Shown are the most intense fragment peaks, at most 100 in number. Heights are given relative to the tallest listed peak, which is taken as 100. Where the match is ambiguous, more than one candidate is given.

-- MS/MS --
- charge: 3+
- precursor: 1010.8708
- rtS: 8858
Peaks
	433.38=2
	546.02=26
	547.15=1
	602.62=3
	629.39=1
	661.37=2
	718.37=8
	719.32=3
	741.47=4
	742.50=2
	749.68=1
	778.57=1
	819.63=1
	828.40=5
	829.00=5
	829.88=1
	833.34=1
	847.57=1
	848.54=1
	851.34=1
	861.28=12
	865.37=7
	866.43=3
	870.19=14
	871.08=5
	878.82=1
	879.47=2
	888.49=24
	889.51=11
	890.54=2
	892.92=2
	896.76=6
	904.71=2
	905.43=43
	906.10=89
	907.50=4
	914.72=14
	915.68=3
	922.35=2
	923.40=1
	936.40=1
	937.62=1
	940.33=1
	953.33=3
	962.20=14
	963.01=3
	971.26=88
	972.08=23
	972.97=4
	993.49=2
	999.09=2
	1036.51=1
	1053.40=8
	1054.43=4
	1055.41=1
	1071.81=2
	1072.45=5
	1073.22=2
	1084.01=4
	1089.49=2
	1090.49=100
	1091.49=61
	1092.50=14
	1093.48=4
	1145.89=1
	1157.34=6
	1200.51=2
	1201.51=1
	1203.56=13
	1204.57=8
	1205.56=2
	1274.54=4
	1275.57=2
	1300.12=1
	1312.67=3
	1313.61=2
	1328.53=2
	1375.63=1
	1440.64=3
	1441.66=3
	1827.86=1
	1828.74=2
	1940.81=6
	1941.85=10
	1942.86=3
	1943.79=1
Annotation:
y8: 1090.49
b16++: 971.26
y8 isotope: 1091.49
b15-H2O++: 905.43
y8++: 546.02
b6: 888.49
b14-H2O++: 870.19
b16-H2O++: 962.20
b15++: 914.72
y9: 1203.56
b6 isotope: 889.51
y4: 718.37
y9 isotope: 1204.57
y5: 865.37
b20++: 1157.34
b13++: 828.40
b5: 741.47
y10: 1274.54
b19++: 1084.01
y5 isotope: 866.43
b10: 1440.64
b9: 1312.67
y4 isotope: 719.32
b10 isotope: 1441.66
y10 isotope: 1275.57
b5 isotope: 742.50
b9 isotope: 1313.61
b15 isotope: 1828.74
b15: 1827.86
Proposed peptide: [TMT6plex]-VLDALFPC[Nethylmaleimide]VQGGTTAIPGAFGC[Nethylmaleimide]GK[TMT6plex]
Assignment confidence: very strong, 99%
Close rivals: nothing close
Organism: Mus musculus; Precursor neutral mass: 3029.591 Da

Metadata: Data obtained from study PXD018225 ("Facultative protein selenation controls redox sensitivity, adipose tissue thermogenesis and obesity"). The sample analysed here came from Mus musculus. Proteins were cut into peptides with trypsin. Acquired on LTQ Orbitrap Velos with CID. The fragment scans are low resolution (about ±0.5 m/z).